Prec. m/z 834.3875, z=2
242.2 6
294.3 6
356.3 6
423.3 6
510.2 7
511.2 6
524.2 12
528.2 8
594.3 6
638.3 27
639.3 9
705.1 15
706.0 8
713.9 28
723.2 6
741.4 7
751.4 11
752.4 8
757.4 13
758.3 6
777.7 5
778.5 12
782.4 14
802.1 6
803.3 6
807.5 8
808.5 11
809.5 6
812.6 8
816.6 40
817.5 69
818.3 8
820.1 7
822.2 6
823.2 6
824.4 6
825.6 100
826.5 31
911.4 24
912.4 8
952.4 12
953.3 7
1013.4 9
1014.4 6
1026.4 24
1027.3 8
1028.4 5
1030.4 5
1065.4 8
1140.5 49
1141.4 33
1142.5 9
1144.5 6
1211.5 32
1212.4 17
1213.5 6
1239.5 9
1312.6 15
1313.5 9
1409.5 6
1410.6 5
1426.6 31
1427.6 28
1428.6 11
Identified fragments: y2 +FK at 294.3, y3 +E at 423.3, y4 +T at 524.2, y5 +N at 638.3, y6 +I at 751.4, y7 +C[Carbamidomethyl] at 911.4, y8 +D at 1026.4, y9 +N at 1140.5, y10 +A at 1211.5, y11 +T at 1312.6, y12 +N at 1426.6, y12(2+) at 713.9, b2 +LQ at 242.2, b3 +N at 356.3, b5 +TA at 528.2, b7 +ND at 757.4, b9 +C[Carbamidomethyl]I at 1030.4, b10 +N at 1144.5, y12-17 at 1409.5, b5-18 at 510.2, b9-17 at 1013.4, precursor-18(2+) at 825.6, y5+i at 639.3, b7+i at 758.3, y7+i at 912.4, b9-17+i at 1014.4, y8+i at 1027.3, y9+i at 1141.4, y10+i at 1212.4, y11+i at 1313.5, y12-17+i at 1410.6, y12+i at 1427.6
Likeliest peptide: LQNTANDC[Carbamidomethyl]INTEFK
Conf.: confident, 99%
Elemental formula: C69H110N20O26S
Calculated mass: 1666.7621 Da
Bond coverage: 11 of 13
From protein: protein-tyrosine-phosphatase (A0A8W8MI26)
Protein positions: 1396-1409
Protein's organism: Magallana gigas
Precursor neutral mass: 1666.760 Da
Order not fixed by the main ion series: L1-Q2, F13-K14

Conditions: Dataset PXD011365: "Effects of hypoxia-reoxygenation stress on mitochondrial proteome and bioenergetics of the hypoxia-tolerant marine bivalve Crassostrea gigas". Material from Magallana gigas was analysed. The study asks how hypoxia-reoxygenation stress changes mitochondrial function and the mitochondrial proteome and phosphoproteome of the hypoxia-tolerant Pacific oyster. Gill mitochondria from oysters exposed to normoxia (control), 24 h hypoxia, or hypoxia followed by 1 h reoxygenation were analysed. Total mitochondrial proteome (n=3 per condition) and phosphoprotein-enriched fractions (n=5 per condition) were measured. Proteins were proteolysed with trypsin. MS2 fragmentation method: CID. Fragment tolerance: 0.5 m/z.